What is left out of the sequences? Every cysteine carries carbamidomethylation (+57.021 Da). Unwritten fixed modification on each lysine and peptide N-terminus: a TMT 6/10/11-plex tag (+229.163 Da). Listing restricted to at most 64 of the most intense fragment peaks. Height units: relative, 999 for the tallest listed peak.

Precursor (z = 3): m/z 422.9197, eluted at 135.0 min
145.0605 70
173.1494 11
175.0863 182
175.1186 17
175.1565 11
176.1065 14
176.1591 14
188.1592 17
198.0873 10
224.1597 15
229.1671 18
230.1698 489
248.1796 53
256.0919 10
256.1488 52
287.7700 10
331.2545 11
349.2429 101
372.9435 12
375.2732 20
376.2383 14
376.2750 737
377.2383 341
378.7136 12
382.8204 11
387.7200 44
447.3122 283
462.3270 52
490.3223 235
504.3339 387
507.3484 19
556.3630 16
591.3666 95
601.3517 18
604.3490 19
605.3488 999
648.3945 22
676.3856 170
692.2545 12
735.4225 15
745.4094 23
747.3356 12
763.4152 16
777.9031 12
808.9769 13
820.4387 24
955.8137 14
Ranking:
* FLDASGAK, probability 99%
Theoretical neutral mass: 1265.7385 Da; Precursor mass error: -1.0 ppm; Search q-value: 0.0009; Protein's organism: Homo sapiens; Neutral mass: 1265.737 Da; Order not fixed by the main ion series: none
Fragment matches:
376.2750	y1
447.3122	y2
224.1597	y2++
504.3339	y3
591.3666	y4
377.2383	b1
490.3223	b2
605.3488	b3
676.3856	b4
763.4152	b5
820.4387	b6
745.4094	b5-H2O
349.2429	a1
462.3270	a2
648.3945	a4
735.4225	a5
145.0605	internal SG
230.1698	cleaved tag

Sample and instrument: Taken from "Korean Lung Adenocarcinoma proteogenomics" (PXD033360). The sample derives from Homo sapiens. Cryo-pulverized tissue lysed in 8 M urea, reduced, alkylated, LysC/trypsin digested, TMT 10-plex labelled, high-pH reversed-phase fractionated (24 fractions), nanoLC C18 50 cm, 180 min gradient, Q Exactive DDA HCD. Sample details: material: lung tissue; clinical group: never-smoker lung adenocarcinoma without EGFR or ALK alteration; extract: tryptic peptides, high-pH reversed-phase fraction, global proteome; fraction: 14. The proteins underwent trypsin digestion. The measurements used Q Exactive as the mass spectrometer and HCD for fragmentation.